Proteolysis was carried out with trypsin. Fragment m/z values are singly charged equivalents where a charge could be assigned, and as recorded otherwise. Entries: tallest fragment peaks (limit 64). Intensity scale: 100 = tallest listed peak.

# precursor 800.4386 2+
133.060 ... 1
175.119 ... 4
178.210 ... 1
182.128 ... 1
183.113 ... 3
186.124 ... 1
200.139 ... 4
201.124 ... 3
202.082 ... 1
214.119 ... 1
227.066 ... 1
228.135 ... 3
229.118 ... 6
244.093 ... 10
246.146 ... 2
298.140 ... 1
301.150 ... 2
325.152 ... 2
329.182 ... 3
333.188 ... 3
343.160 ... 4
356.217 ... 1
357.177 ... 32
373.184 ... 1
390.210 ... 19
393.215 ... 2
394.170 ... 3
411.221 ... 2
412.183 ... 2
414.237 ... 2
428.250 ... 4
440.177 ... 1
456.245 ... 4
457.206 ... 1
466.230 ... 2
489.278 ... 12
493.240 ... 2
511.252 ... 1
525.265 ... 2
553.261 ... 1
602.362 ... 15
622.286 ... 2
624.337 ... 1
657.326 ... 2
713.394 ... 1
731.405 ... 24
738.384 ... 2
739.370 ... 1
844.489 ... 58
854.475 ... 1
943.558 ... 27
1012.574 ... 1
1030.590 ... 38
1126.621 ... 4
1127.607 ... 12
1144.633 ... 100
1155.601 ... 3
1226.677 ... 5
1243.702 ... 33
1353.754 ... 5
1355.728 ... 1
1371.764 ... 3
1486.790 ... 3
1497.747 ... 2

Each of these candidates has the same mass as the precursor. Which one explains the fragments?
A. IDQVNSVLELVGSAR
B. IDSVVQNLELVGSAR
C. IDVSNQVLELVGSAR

(A)

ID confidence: secure, 99%
What each peak is:
m/z 175.12: y1+
m/z 186.12: int(VN-CO)
m/z 200.14: int(QV-CO)
m/z 201.12: a2+
m/z 202.08: int(NS)
m/z 214.12: int(VN)
m/z 228.14: int(QV)
m/z 229.12: b2+
m/z 244.09: int(DQ)
m/z 301.15: int(VNS)
m/z 329.18: a3+
m/z 333.19: y3+
m/z 343.16: int(DQV)
m/z 356.22: int(LEL)
m/z 357.18: b3+
m/z 373.18: y4-NH3+
m/z 390.21: y4+
m/z 414.24: y8-NH3++
m/z 428.25: a4+
m/z 456.25: b4+
m/z 457.21: int(DQVN)
m/z 489.28: y5+
m/z 553.26: b5-NH3+
m/z 602.36: y6+
m/z 657.33: b6+
m/z 713.39: y7-H2O+
m/z 731.41: y7+
m/z 738.38: b7-H2O+
m/z 739.37: b7-NH3+
m/z 844.49: y8+
m/z 943.56: y9+
m/z 1012.57: y10-H2O+
m/z 1030.59: y10+
m/z 1126.62: y11-H2O+
m/z 1127.61: y11-NH3+
m/z 1144.63: y11+
m/z 1226.68: y12-NH3+
m/z 1243.70: y12+
m/z 1353.75: y13-H2O+
m/z 1371.76: y13+
m/z 1486.79: y14+